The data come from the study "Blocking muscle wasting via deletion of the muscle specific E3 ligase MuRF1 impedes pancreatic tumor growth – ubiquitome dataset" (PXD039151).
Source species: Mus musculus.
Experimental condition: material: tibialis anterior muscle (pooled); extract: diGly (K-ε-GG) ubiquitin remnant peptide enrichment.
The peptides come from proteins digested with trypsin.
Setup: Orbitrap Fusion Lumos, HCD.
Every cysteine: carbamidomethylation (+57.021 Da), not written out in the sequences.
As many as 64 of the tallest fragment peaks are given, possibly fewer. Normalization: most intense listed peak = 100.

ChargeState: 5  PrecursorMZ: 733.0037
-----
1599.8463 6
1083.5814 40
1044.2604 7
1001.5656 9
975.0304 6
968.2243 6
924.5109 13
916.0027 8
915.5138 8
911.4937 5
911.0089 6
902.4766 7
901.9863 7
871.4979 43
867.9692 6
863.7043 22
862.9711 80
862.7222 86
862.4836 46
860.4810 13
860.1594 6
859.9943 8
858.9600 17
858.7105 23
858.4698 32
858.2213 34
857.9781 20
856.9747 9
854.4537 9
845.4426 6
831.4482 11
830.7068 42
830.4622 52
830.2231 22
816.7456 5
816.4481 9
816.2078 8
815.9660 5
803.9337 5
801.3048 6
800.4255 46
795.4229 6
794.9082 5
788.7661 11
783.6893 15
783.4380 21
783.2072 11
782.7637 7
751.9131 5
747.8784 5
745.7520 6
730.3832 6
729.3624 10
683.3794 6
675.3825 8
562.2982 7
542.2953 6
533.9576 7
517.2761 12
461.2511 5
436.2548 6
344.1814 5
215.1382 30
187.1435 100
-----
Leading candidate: TLEGMGAVHALRGEVVSIKIPFSGKPDPVITWQK - 0.90
Modifications: none
Elemental formula: C167H270N44O46S
Calculated mass: 3659.9862 Da
Precursor error: -1.1 ppm
Matched intensity: 36%
Bond coverage: 12 of 33
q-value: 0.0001
Protein match: Titin (Ttn, A2ASS6)
Protein's organism: Mus musculus
Observed mass: 3659.982 Da
Stretches of unproven order: T1-L2, G4-V8, H9-S17, I18-K19, F22-K25, P26-D27, P28-V29, W32-K34
Marked peaks:
187.1435: a2
215.1382: b2
344.1814: b3
436.2548: y7 2+
461.2511: y3
517.2761: internal PFSGK
533.9576: y14 3+
542.2953: y9 2+
562.2982: y4
675.3825: y5
751.9131: y13 2+
800.4255: y14 2+
845.4426: b17-H2O 2+
854.4537: b17 2+
856.9747: y15 2+
860.1594: b25 3+
871.4979: y7
901.9863: b18-H2O 2+
902.4766: b18-NH3 2+
916.0027: p 4+
968.2243: y26 3+
975.0304: b19 2+
1083.5814: y9
1599.8463: y14